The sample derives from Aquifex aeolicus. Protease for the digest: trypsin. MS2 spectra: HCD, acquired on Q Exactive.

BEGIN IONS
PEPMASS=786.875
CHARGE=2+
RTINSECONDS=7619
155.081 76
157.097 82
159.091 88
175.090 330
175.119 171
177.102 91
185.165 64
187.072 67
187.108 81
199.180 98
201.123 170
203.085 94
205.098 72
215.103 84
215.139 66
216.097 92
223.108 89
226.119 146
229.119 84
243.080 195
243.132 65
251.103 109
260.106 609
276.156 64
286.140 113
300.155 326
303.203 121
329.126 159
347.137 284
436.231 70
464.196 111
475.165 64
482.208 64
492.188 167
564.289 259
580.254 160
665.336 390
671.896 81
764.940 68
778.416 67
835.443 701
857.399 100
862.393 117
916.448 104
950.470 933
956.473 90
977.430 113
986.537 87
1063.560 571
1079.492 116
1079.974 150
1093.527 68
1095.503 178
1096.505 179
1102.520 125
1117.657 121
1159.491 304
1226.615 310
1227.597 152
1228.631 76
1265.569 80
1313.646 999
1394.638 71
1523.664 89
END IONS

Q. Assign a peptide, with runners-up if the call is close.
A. MQSYIDGLTGAFNR
Confidence: 99%
Other candidates: none in contention

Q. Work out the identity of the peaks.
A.
y1 175.119
ID-28 internal 201.123
LT internal 215.139
QS internal 216.097
SY-28 internal 223.108
ID internal 229.119
b2-17 243.080
SY internal 251.103
b2 260.106
IDG internal 286.140
b3-18 329.126
b3 347.137
y3 436.231
b4-18 492.188
y5 564.289
y6 665.336
y7 778.416
y8 835.443
y9 950.470
y10 1063.560
y11 1226.615
y12 1313.646

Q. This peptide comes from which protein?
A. GGDEF domain-containing protein (aq_563, O66835), residues 443 to 456.